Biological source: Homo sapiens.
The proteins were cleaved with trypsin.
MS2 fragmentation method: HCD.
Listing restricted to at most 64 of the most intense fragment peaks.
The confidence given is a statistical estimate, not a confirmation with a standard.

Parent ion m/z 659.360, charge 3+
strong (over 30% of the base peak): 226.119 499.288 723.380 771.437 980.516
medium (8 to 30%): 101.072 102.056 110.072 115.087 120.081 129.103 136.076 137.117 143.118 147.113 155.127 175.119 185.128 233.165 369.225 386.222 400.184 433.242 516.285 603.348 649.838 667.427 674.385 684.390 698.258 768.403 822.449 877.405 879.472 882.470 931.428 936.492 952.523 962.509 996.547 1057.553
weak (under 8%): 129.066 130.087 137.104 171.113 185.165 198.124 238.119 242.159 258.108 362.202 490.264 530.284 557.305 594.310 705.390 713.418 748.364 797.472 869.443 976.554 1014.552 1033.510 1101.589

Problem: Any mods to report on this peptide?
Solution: No, none to report.

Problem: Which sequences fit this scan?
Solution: RPLSGPDVGTPQPAGLASGAK, 99%

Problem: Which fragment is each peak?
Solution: 147.113 is y1; 362.202 is y4; 433.242 is y5; 603.348 is y7; 674.385 is y8; 771.437 is y9; 386.222 is y9++; 996.547 is y11; 723.380 is b7; 822.449 is b8; 879.472 is b9; 980.516 is b10; 129.103 is y1-H2O; 130.087 is y1-NH3; 882.470 is y10-NH3; 490.264 is y11-NH3++; 175.119 is b3-H2O++; 962.509 is b10-H2O; 530.284 is b11-H2O++; 594.310 is b12-H2O++; 952.523 is a10; 226.119 is int PAG; 101.072 is Q immonium